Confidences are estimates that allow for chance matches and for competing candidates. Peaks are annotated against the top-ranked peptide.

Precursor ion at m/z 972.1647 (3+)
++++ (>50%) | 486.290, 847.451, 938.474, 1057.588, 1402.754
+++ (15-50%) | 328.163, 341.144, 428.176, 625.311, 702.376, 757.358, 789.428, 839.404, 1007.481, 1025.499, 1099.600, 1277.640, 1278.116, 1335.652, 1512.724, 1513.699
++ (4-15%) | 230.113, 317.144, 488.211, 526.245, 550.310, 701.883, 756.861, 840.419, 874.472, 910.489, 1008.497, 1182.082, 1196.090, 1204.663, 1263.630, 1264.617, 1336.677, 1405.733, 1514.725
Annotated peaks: 486.290 [y4] | 847.451 [y7 +PTY] | 1057.588 [y9 +PL] | 1204.663 [y10 +F] | 1402.754 [y12 +PT] | 701.883 [y12++] | 526.245 [b5] | 625.311 [b6 +V] | 839.404 [b8 +DV] | 938.474 [b9 +V] | 1025.499 [b10 +S] | 1512.724 [b14] | 756.861 [b14++] | 1263.630 [b23++] | 874.472 [b9-CH4SO] | 1007.481 [b10-H2O] | 341.144 [internal PDQ] | 428.176 [internal SPDQ] | 488.211 [internal PDQF] | 757.358 [b14++ isotope]
Putative peptide: AM(+15.99)GHIVDVVSPDQFPTFPLPTYPEIK (fairly high, 90%)
Modifications: oxidation on M2; Molecular formula: C136H204N30O39S; Theoretical neutral mass: 2913.4623 Da; Precursor error: +3.4 ppm; Intensity explained: 68%; Backbone bonds with an ion: 11 of 25; Source protein: GT1-family glycosyltransferase (CCNA_03455, A0A0H3CEZ7); Protein positions: 30-55; Protein's organism: Caulobacter vibrioides; Measured neutral mass: 2913.472 Da; Order taken from the database: A1-I5, D7-V8, P11-F14, P15-T16, P18-L19, P20-Y22, E24-K26

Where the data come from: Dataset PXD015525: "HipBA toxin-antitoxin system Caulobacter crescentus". Organism: Caulobacter vibrioides NA1000. Cells lysed by pressure disruption, TCA/acetone protein precipitation, Lys-C/trypsin digestion, SCX fractionation, Fe-IMAC phosphopeptide enrichment; nano-LC C18 reversed phase, Q Exactive data-dependent MS/MS, positive mode. Recorded for this sample: strain: NA1000; material: cells; genotype: wild type; time: exponential phase; medium: PYE; extract: SCX fraction, IMAC phosphopeptide enrichment. The protein sample was treated with trypsin for digestion. Spectra were acquired by HCD fragmentation; the instrument was Q Exactive.